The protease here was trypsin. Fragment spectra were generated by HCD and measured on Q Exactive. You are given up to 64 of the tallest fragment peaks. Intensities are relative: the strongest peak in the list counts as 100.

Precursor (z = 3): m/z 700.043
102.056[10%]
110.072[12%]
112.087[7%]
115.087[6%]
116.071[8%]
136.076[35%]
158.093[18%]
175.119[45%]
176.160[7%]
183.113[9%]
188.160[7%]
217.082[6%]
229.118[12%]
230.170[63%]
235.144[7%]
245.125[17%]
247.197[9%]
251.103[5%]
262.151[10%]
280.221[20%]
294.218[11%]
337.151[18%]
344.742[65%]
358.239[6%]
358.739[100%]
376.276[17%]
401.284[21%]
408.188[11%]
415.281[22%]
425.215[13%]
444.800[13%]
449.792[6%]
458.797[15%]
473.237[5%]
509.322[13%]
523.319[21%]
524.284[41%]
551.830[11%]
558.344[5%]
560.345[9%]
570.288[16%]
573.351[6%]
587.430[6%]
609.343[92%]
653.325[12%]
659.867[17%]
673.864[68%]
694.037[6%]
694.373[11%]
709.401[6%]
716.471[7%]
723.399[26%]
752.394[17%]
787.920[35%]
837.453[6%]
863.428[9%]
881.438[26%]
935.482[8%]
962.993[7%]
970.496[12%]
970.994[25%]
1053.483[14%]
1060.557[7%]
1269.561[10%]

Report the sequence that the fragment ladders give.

Neutral mass 2097.107 Da (precursor m/z 700.043, 3+).

Beginning at water plus a proton (19.018), read the y ions from the C-terminus:
y1 175.119: +156.101 = R
y2 262.151: +87.032 = S
y3 425.215: +163.064 = Y
y4 524.284: +99.069 = V
y5 653.325: +129.041 = E
y6 752.394: +99.069 = V
y7 881.438: +129.044 = E
y9 1053.483: +172.045 = a gap (could be D + G, in either order)
y11 1269.561: +216.078 = a gap (could be D + T, or E + S, in either order)
Final y -> MH+: 828.55 = an open gap

Here is the b series, read from the N-terminus and starting from a proton (1.007):
b1 587.430: +586.423 = K(+229.16) with the terminal +229.16
b2 716.471: +129.041 = E

The complement of y 1269.561 lies 113.09 from b 716.471: L/I

What the steps support is [+229.1629]-K[+229.1629]EL<216.078><172.045>EVEVYSR; they leave the rest open. L = Leu or Ile.

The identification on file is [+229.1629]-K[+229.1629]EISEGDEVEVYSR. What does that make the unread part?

216.078: SE, 216.075 by calculation
172.045: GD, 172.048 by calculation
Its calculated mass is 2097.100 Da, and the precursor gives 2097.107.

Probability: 99%
Annotation: 175.119 [y1], 262.151 [y2], 425.215 [y3], 524.284 [y4], 653.325 [y5], 752.394 [y6], 881.438 [y7], 1053.483 [y9], 1269.561 [y11], 587.430 [b1], 294.218 [b1++], 716.471 [b2], 358.739 [b2++], 415.281 [b3++], 458.797 [b4++], 523.319 [b5++], 551.830 [b6++], 609.343 [b7++], 673.864 [b8++], 723.399 [b9++], 787.920 [b10++], 837.453 [b11++], 158.093 [y1-NH3], 245.125 [y2-NH3], 408.188 [y3-NH3], 863.428 [y7-H2O], 449.792 [b4-H2O++], 694.037 [prec-H2O+++], 217.082 [internal SE], 229.118 [internal EV], 251.103 [internal YS], 102.056 [imm E], 112.087 [imm R-NH3], 136.076 [imm Y], 230.170 [tag ion], 694.373 [prec-H2O+++ isotope]